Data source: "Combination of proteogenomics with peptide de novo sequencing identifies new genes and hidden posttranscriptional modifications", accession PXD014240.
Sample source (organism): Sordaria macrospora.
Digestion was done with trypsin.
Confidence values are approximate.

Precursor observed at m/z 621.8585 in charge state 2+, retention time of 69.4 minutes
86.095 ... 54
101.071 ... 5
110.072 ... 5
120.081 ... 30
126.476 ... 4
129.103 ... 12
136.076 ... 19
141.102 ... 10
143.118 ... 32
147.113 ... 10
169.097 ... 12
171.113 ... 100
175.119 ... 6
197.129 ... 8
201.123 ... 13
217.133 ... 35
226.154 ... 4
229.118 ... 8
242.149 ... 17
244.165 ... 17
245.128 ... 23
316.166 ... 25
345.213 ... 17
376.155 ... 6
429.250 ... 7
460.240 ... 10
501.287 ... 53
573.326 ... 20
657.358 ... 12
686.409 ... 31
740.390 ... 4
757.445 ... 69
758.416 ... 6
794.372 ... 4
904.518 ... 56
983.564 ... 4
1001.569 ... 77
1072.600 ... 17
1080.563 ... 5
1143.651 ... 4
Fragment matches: y1 +K at 147.113; y2 +P at 244.165; y3 +T at 345.213; y4 +D at 460.240; y5 +L at 573.326; y6 +L at 686.409; y7 +A at 757.445; y8 +F at 904.518; y9 +P at 1001.569; y9 2+ at 501.287; y10 +A at 1072.600; y11 +A at 1143.651; b2 +VA at 171.113; b3 +A at 242.149; y1-H2O at 129.103; y2-H2O at 226.154; y9-H2O at 983.564; a2 at 143.118; internal AP-CO at 141.102; internal AP at 169.097; internal LD-CO at 201.123; internal PF-CO at 217.133; internal LD at 229.118; internal PF at 245.128; internal APF at 316.166; internal PFAL at 429.250; internal PFALLD at 657.358; imm. L/I at 86.095; imm. F at 120.081
Proposed sequence: VAAPFALLDTPK
Probability: 99%
Chemical formula: C59H95N13O16
Calculated monoisotopic mass: 1241.7020 Da
Error: +0.4 ppm
Share of listed intensity explained: 92%
Backbone bonds with an ion: 11 of 11
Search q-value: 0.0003
From protein: Uncharacterized protein (SMACR_02671, A0A8S9A356)
Species: Sordaria macrospora
Precursor neutral mass: 1241.702 Da
Specificity: one end was not made by the enzyme